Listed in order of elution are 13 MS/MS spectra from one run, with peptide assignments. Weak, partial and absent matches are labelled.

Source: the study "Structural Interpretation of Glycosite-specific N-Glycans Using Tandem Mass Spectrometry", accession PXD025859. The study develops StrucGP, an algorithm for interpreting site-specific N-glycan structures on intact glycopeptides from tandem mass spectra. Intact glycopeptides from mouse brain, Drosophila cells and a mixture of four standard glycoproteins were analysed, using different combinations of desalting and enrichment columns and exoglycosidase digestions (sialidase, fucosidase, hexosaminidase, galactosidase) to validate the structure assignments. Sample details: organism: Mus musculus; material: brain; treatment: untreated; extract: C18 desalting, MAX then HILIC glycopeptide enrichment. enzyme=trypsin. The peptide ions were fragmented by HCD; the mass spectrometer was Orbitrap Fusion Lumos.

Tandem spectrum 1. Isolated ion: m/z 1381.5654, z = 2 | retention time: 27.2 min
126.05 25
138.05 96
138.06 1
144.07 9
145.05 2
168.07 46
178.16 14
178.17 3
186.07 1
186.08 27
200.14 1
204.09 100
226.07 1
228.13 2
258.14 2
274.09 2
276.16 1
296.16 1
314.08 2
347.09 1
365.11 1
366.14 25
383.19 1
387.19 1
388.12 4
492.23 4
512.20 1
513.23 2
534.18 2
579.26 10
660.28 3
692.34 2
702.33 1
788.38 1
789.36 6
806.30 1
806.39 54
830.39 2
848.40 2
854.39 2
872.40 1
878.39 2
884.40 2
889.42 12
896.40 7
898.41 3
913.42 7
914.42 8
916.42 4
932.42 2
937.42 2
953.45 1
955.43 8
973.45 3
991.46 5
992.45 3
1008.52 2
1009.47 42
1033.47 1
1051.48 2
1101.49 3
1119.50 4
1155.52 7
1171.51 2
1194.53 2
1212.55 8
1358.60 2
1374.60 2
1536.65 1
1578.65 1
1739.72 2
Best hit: NISSEEK plus an N-glycan near 1956 Da; its composition is open
Probability correct: 90%
Interpreted peaks:
138.05	oxonium HexNAc fragment
144.07	oxonium HexNAc fragment
168.07	oxonium HexNAc-2H2O
186.08	oxonium HexNAc-H2O
200.14	a2
204.09	oxonium HexNAc
228.13	b2
258.14	y2-H2O
276.16	y2
366.14	oxonium HexHexNAc
387.19	y3-H2O
492.23	y4
512.20	oxonium HexHexNAcFuc
513.23	b5-H2O
579.26	y5
660.28	b6
692.34	y6
806.39	Y0
1009.47	Y1
1155.52	Y1+Fuc
1212.55	Y2
1358.60	Y2+Fuc
1374.60	Y3
1536.65	Y4

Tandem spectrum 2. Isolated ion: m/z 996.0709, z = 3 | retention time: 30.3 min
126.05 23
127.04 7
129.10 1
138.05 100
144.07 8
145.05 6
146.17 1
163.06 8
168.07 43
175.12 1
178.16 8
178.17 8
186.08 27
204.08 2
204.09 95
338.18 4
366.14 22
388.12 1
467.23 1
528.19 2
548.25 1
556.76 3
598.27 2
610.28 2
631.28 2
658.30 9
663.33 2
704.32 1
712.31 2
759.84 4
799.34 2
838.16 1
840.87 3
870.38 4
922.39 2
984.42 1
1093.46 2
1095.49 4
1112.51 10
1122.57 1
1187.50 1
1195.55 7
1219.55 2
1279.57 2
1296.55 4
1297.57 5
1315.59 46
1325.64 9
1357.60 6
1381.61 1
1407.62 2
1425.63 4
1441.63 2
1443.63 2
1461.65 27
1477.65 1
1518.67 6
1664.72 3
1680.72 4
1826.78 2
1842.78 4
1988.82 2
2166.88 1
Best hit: KNASNMEYR carrying about 1874 Da of N-glycan of unsettled composition
Probability correct: 90%
Interpreted peaks:
138.05	oxonium HexNAc fragment
144.07	oxonium HexNAc fragment
168.07	oxonium HexNAc-2H2O
175.12	y1
186.08	oxonium HexNAc-H2O
204.09	oxonium HexNAc
338.18	y2
366.14	oxonium HexHexNAc
467.23	y3
528.19	oxonium Hex2HexNAc
556.76	Y0++
598.27	y4
658.30	Y1++
712.31	y5
759.84	Y2++
799.34	y6
840.87	Y3++
870.38	y7
984.42	y8
1112.51	Y0
1315.59	Y1
1461.65	Y1+Fuc
1518.67	Y2
1664.72	Y2+Fuc
1680.72	Y3
1842.78	Y4

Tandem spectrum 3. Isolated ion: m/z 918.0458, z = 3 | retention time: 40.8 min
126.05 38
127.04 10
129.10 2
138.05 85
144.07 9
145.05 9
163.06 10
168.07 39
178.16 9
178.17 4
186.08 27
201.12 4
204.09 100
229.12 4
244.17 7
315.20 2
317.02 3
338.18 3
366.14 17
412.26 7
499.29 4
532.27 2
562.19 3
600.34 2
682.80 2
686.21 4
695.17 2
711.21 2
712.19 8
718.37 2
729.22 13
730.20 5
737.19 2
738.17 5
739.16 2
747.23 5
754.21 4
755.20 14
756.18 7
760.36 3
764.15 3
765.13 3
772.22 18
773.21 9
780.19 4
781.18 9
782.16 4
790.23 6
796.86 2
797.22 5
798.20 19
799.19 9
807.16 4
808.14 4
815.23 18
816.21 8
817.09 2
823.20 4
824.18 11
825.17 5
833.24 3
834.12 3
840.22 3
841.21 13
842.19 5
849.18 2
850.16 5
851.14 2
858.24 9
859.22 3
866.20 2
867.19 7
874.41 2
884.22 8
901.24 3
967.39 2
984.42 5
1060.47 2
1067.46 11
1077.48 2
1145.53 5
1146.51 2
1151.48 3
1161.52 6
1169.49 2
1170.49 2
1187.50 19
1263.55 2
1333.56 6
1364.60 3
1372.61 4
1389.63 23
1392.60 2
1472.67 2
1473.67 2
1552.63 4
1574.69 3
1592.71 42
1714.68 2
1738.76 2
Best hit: VETGEN[+1362.4808]C[+57.0215]TSPAPK
Probability correct: 90%
Interpreted peaks:
129.10	y1-H2O
138.05	oxonium HexNAc fragment
144.07	oxonium HexNAc fragment
168.07	oxonium HexNAc-2H2O
186.08	oxonium HexNAc-H2O
201.12	a2
204.09	oxonium HexNAc
229.12	b2
244.17	y2
315.20	y3
366.14	oxonium HexHexNAc
412.26	y4
499.29	y5
600.34	y6
760.36	y7
796.86	Y1++
874.41	y8
1060.47	y10
1161.52	y11
1389.63	Y0
1592.71	Y1
1738.76	Y1+Fuc

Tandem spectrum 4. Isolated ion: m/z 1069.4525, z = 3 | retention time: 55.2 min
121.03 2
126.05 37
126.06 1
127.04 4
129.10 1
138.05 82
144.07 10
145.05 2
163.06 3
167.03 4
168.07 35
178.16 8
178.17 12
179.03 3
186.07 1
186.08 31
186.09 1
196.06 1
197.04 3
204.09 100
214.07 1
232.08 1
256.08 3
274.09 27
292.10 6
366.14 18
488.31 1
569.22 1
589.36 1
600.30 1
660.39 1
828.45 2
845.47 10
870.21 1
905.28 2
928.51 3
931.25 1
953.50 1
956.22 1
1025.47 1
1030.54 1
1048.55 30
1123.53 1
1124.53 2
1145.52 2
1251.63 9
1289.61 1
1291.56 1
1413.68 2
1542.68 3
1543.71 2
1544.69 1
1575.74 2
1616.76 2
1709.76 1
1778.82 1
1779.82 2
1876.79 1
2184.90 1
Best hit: AN[+2360.8623]ATIEVK
Probability correct: 90%
Interpreted peaks:
129.10	y1-H2O
138.05	oxonium HexNAc fragment
144.07	oxonium HexNAc fragment
168.07	oxonium HexNAc-2H2O
186.08	oxonium HexNAc-H2O
186.09	b2
204.09	oxonium HexNAc
274.09	oxonium NeuAc-H2O
292.10	oxonium NeuAc
366.14	oxonium HexHexNAc
488.31	y4
589.36	y5
600.30	b6
660.39	y6
845.47	Y0
1048.55	Y1
1251.63	Y2
1413.68	Y3
1575.74	Y4

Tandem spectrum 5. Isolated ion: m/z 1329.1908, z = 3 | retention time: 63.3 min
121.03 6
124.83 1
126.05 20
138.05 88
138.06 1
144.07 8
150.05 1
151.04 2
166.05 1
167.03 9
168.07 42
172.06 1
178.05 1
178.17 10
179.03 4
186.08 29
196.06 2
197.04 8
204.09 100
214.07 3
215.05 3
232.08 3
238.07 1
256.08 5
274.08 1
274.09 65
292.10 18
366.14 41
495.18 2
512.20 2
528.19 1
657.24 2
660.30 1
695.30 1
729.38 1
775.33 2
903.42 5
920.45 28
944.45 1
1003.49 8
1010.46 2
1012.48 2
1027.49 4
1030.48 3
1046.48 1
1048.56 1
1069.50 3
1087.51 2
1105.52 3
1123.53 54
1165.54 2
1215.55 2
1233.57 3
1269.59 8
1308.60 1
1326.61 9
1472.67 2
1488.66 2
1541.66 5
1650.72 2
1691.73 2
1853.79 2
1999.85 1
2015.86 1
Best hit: no peptide assigned

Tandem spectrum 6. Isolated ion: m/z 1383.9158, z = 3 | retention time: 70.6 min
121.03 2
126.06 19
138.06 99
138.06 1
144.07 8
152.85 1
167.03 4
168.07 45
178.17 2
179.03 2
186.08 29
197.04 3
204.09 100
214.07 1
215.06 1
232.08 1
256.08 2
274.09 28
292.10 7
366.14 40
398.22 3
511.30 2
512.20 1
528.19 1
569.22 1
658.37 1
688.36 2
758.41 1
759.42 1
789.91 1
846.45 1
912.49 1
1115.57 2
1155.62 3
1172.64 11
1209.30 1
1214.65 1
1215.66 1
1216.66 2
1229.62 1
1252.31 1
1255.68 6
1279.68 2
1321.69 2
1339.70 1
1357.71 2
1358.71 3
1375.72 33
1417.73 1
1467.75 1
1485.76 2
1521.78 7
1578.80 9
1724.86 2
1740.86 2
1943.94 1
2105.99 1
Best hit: LVNSTFLHNK carrying about 2977 Da of N-glycan of unsettled composition
Probability correct: 90%
Interpreted peaks:
138.06	oxonium HexNAc fragment
144.07	oxonium HexNAc fragment
168.07	oxonium HexNAc-2H2O
186.08	oxonium HexNAc-H2O
204.09	oxonium HexNAc
274.09	oxonium NeuAc-H2O
292.10	oxonium NeuAc
366.14	oxonium HexHexNAc
398.22	y3
511.30	y4
512.20	oxonium HexHexNAcFuc
528.19	oxonium Hex2HexNAc
658.37	y5
688.36	Y1++
758.41	b7-NH3
759.42	y6
789.91	Y2++
846.45	y7
912.49	b8
1172.64	Y0
1375.72	Y1
1521.78	Y1+Fuc
1578.80	Y2
1724.86	Y2+Fuc
1740.86	Y3

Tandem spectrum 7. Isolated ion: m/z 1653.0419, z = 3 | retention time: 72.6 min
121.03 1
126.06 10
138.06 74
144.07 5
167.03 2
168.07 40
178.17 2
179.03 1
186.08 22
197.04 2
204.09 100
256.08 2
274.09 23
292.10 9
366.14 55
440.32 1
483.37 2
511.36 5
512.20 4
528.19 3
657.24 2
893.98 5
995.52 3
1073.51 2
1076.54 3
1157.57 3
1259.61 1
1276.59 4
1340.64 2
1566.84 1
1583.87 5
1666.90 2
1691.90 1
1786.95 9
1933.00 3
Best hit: no peptide assigned

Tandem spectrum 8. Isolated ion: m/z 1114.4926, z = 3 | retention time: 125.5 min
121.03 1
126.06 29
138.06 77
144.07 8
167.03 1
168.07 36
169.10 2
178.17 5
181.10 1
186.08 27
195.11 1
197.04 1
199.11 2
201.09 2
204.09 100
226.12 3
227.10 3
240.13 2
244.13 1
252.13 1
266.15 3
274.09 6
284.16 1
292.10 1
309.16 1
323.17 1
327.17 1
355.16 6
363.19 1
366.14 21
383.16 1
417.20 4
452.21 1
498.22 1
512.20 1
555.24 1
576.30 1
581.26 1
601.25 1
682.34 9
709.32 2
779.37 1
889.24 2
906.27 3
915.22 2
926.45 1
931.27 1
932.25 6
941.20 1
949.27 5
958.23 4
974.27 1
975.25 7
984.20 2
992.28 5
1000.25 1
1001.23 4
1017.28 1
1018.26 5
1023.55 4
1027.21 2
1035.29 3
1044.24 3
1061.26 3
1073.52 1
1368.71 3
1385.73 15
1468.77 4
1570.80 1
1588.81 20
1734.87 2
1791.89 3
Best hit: unknown

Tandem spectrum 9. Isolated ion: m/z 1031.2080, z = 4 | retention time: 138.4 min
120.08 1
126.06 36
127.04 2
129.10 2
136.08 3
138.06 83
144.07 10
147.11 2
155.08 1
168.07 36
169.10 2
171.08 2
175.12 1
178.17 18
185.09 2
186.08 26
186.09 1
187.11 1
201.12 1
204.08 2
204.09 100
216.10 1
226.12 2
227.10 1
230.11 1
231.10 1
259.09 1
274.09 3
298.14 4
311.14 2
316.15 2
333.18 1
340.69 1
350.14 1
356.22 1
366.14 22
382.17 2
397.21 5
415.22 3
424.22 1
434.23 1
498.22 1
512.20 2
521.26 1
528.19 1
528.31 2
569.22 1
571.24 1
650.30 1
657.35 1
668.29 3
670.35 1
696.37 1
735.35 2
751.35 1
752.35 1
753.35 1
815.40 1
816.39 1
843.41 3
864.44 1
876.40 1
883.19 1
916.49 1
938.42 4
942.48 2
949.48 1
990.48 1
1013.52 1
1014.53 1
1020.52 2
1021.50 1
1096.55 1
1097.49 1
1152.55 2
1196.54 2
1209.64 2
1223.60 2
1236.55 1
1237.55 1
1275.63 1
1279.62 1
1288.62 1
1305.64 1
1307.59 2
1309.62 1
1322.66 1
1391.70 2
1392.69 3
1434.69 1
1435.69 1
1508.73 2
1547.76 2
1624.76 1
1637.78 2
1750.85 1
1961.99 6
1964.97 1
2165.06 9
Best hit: DVTVIEGEVATISC[+57.0215]QVNK plus an N-glycan near 2159 Da; its composition is open, taking the precursor as the M+1 isotope peak
Probability correct: 90%
Interpreted peaks:
129.10	y1-H2O
138.06	oxonium HexNAc fragment
144.07	oxonium HexNAc fragment
147.11	y1
168.07	oxonium HexNAc-2H2O
186.08	oxonium HexNAc-H2O
187.11	a2
201.12	int(VT)
204.09	oxonium HexNAc
298.14	b3-H2O
316.15	b3
366.14	oxonium HexHexNAc
397.21	b4-H2O
415.22	b4
512.20	oxonium HexHexNAcFuc
528.19	oxonium Hex2HexNAc
528.31	b5
657.35	b6
696.37	b7-H2O
735.35	y6
815.40	y15-NH3++
843.41	b8
942.48	b9
949.48	y8
1013.52	b10
1014.53	b10 M+1
1020.52	y9
1096.55	b11-H2O
1209.64	b12-H2O
1288.62	y12-NH3
1305.64	y12
1434.69	y13
1435.69	y13 M+1
1547.76	y14
1961.99	Y0
2165.06	Y1

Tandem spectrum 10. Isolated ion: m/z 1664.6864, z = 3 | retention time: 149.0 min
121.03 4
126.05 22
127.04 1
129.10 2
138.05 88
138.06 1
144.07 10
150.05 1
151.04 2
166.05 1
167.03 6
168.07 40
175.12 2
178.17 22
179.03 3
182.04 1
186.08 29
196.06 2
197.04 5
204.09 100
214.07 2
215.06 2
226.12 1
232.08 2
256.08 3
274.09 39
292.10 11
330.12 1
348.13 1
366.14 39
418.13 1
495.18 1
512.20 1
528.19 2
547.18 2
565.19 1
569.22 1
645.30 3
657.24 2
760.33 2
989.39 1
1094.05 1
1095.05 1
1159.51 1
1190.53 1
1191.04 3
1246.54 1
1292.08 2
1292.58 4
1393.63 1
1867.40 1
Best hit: FKLDWLGNC[+57.0215]SGLNDDSYGYR carrying about 2612 Da of N-glycan of unsettled composition
Probability correct: 90%
Interpreted peaks:
138.05	oxonium HexNAc fragment
144.07	oxonium HexNAc fragment
168.07	oxonium HexNAc-2H2O
175.12	y1
186.08	oxonium HexNAc-H2O
204.09	oxonium HexNAc
274.09	oxonium NeuAc-H2O
292.10	oxonium NeuAc
366.14	oxonium HexHexNAc
512.20	oxonium HexHexNAcFuc
528.19	oxonium Hex2HexNAc
645.30	y5
657.24	oxonium HexHexNAcNeuAc
760.33	y6
989.39	y8
1159.51	y10
1190.53	Y0++
1191.04	Y0++ M+1
1246.54	y11
1292.08	Y1++
1292.58	Y1++ M+1
1393.63	Y2++

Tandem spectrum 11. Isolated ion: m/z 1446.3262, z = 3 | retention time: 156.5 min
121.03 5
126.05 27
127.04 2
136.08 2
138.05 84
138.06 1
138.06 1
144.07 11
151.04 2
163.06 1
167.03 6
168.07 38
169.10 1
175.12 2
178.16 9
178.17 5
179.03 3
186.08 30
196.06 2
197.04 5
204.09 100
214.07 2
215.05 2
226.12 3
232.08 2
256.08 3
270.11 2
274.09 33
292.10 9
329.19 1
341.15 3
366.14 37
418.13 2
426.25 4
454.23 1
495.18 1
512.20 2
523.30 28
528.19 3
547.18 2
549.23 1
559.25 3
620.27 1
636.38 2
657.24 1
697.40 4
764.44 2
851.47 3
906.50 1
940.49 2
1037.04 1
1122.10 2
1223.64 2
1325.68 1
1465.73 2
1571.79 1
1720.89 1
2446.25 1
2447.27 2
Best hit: IGPGEPLELLC[+57.0215]NVSGALPPPGR, glycosylated (about 2093 Da of glycan, composition uncertain), taking the precursor as the M+1 isotope peak
Probability correct: 90%
Interpreted peaks:
138.05	oxonium HexNAc fragment
144.07	oxonium HexNAc fragment
168.07	oxonium HexNAc-2H2O
175.12	y1
186.08	oxonium HexNAc-H2O
204.09	oxonium HexNAc
329.19	y3
341.15	int(GPGE)
366.14	oxonium HexHexNAc
426.25	y4
454.23	b5
512.20	oxonium HexHexNAcFuc
523.30	y5
528.19	oxonium Hex2HexNAc
636.38	y6
764.44	y8
851.47	y9
906.50	b9
1037.04	y20++
1122.10	Y0++
1223.64	Y1++
1720.89	b17
2446.25	Y1
2447.27	Y1 M+1

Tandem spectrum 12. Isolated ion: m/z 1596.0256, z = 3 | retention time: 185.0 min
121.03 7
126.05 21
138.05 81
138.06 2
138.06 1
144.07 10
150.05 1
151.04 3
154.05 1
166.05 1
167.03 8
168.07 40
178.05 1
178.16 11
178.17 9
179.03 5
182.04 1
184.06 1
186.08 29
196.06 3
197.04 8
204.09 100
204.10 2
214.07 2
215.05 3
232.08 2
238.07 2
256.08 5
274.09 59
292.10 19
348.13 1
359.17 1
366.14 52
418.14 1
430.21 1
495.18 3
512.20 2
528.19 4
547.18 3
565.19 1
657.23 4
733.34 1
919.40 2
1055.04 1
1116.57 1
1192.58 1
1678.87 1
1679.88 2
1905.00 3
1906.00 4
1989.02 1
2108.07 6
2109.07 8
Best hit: LMNAPLYLAEWQNITK carrying about 2880 Da of N-glycan of unsettled composition, taking the precursor as the M+1 isotope peak
Probability correct: 90%
Interpreted peaks:
138.05	oxonium HexNAc fragment
144.07	oxonium HexNAc fragment
168.07	oxonium HexNAc-2H2O
186.08	oxonium HexNAc-H2O
204.09	oxonium HexNAc
359.17	b3
366.14	oxonium HexHexNAc
430.21	b4
528.19	oxonium Hex2HexNAc
1116.57	b10
1905.00	Y0
1906.00	Y0 M+1
2108.07	Y1
2109.07	Y1 M+1

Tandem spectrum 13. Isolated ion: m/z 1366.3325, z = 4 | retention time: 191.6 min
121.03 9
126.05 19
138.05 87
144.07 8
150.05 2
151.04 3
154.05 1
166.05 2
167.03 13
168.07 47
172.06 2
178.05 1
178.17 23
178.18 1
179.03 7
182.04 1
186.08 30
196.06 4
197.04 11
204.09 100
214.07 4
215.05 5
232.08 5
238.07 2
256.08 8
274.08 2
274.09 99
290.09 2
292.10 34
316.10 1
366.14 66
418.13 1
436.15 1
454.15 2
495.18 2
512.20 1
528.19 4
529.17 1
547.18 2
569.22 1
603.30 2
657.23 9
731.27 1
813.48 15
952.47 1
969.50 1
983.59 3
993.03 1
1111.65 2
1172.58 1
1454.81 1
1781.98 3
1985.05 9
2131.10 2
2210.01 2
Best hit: NNVTEIQGIPGAASGLIK, glycosylated (about 3680 Da of glycan, composition uncertain)
Probability correct: 90%
Interpreted peaks:
138.05	oxonium HexNAc fragment
144.07	oxonium HexNAc fragment
168.07	oxonium HexNAc-2H2O
186.08	oxonium HexNAc-H2O
204.09	oxonium HexNAc
274.09	oxonium NeuAc-H2O
292.10	oxonium NeuAc
366.14	oxonium HexHexNAc
512.20	oxonium HexHexNAcFuc
528.19	oxonium Hex2HexNAc
657.23	oxonium HexHexNAcNeuAc
813.48	y9
952.47	b9-NH3
969.50	b9
983.59	y11
993.03	Y1++
1111.65	y12
1454.81	y15
1781.98	Y0
1985.05	Y1
2131.10	Y1+Fuc